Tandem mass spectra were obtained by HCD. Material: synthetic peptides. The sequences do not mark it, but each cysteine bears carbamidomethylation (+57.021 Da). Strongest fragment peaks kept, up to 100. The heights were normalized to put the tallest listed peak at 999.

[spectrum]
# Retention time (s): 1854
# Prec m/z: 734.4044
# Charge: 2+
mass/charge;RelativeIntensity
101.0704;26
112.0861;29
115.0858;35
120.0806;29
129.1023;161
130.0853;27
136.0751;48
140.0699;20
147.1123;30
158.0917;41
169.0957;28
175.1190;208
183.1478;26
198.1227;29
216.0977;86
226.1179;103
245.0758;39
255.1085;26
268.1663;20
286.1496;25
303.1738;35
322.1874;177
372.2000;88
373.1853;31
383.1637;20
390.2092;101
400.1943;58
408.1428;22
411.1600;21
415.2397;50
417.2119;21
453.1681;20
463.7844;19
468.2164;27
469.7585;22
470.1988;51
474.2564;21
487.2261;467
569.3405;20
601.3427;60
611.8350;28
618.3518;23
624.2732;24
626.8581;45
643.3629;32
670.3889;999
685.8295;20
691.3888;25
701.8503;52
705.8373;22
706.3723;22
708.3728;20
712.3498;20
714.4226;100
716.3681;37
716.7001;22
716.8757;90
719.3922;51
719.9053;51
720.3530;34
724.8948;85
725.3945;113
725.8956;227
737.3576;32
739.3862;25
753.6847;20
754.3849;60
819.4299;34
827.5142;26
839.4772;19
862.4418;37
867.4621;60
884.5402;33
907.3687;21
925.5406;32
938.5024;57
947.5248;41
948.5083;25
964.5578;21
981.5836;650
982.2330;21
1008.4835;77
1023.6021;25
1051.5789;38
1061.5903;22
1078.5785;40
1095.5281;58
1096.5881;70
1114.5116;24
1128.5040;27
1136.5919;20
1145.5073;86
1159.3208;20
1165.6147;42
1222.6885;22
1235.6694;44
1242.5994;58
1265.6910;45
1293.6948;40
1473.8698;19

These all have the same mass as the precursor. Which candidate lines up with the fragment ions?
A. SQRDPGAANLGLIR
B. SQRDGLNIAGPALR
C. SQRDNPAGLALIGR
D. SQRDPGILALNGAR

Answer: D

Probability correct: 99%
Matched peaks:
175.1190	y1
303.1738	y3
601.3427	y6
714.4226	y7
827.5142	y8
884.5402	y9
981.5836	y10
626.8581	y12^2
216.0977	b2
372.2000	b3
487.2261	b4
754.3849	b7
867.4621	b8
938.5024	b9
469.7585	b9^2
1051.5789	b10
1165.6147	b11
611.8350	b12^2
1293.6948	b13
158.0917	y1-17
286.1496	y3-17
400.1943	y4-17
964.5578	y10-17
1235.6694	y12-17
618.3518	y12-17^2
470.1988	b4-17
624.2732	b6-17
737.3576	b7-17
839.4772	a8
1023.6021	a10
1265.6910	a13
725.3945	precursor-18^2
725.8956	precursor-17^2
268.1663	internal PGI
101.0704	immonium Q
112.0861	immonium R-17